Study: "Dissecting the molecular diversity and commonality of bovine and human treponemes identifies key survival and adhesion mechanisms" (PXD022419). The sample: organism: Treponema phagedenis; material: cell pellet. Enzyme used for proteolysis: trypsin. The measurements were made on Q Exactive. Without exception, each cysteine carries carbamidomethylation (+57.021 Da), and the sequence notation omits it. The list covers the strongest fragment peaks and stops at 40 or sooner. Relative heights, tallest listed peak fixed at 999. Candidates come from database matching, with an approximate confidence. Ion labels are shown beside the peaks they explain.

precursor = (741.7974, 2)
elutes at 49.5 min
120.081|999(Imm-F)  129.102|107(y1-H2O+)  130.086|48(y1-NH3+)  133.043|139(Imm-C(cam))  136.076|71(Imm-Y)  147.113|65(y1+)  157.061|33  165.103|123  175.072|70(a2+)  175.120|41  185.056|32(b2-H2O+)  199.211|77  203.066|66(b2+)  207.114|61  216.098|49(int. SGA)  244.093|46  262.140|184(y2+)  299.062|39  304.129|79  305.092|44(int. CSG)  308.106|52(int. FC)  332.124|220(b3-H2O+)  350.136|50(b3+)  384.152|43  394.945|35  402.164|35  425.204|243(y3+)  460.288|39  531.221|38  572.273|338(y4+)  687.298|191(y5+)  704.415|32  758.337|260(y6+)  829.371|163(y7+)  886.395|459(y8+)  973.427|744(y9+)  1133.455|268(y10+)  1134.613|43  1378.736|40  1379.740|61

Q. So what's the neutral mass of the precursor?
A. 1481.580 Da, where the mass equals 2 times (m/z − 1.00728).

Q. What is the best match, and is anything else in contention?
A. DSFCSGAADFYDK
Assignment confidence: 0.99